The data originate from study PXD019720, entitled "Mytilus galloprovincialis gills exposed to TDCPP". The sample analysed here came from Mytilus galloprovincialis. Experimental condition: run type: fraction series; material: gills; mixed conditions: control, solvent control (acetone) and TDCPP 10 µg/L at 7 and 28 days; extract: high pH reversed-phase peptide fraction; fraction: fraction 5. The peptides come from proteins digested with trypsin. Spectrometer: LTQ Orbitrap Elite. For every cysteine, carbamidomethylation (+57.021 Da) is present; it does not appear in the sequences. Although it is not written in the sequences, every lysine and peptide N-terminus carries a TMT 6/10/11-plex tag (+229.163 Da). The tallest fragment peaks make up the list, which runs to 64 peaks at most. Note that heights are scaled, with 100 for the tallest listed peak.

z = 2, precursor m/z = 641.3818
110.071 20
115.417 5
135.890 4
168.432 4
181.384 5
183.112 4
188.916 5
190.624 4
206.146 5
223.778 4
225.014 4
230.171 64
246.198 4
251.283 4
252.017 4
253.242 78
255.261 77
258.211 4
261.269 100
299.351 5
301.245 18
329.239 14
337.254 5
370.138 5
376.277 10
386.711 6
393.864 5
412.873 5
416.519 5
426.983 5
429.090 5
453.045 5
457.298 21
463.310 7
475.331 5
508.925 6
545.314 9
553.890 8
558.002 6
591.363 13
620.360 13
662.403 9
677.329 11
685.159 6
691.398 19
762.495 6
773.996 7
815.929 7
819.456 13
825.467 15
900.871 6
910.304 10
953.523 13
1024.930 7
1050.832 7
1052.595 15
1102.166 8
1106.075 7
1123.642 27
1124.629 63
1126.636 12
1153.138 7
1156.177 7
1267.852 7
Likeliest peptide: VQYAQSK (prob. 99%)
Modified residues: only the fixed ones; Calculated monoisotopic mass: 1280.7494 Da; Mass error: -0.3 ppm; Explained intensity: 26%; Bonds covered: 6 of 6; Source protein: Dynein heavy chain 1, cytosolic (MGAL_10B092103, A0A8B6BSM2); Position in protein: 511-517; Protein's organism: Mytilus galloprovincialis; Neutral mass: 1280.749 Da; Stretches of unproven order: none
Annotated peaks: y1 376.277; y2 463.310; y3 591.363; y4 662.403; y5 825.467; y6 953.523; b1 329.239; b2 457.298; b3 620.360; b4 691.398; b5 819.456; a1 301.245; intact tag 230.171